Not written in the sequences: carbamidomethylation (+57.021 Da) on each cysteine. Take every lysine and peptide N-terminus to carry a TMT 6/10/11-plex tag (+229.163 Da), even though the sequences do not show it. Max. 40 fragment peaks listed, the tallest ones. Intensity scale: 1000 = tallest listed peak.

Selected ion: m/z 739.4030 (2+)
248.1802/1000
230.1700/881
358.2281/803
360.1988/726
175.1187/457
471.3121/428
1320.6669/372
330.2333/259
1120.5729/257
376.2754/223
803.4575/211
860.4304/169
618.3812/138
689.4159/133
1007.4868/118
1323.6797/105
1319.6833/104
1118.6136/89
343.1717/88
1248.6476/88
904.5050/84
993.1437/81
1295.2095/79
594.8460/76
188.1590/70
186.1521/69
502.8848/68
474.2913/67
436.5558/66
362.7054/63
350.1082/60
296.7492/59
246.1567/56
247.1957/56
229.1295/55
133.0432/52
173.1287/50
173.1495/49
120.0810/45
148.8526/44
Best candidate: QIFANTVDNAR
Match probability: 99%
Modified residues: only the fixed ones | Molecular formula: C61[13C]4H105N18[15N]O20 | Mass error: +1.8 ppm | Intensity explained: 63% | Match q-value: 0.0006 | Protein match: Keratin, type I cytoskeletal 18 (KRT18, P05783) | Observed mass: 1476.791 Da | Stretches of unproven order: V7-D8
Peak identities: y1+ (175.1187) | y2+ (246.1567) | y3+ (360.1988) | y8+ (860.4304) | y9+ (1007.4868) | y10+ (1120.5729) | b1+ (358.2281) | b2+ (471.3121) | b3+ (618.3812) | b4+ (689.4159) | b5+ (803.4575) | b6+ (904.5050) | b8+ (1118.6136) | y2-NH3+ (229.1295) | y3-NH3+ (343.1717) | a1+ (330.2333) | imm F (120.0810) | whole tag (230.1700)

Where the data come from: Sample: Homo sapiens. Conditions of this sample: material: lung tissue; clinical group: never-smoker lung adenocarcinoma without EGFR or ALK alteration; extract: tryptic peptides, high-pH reversed-phase fraction, global proteome; fraction: 3. Protease used: trypsin. These are HCD spectra acquired on Q Exactive.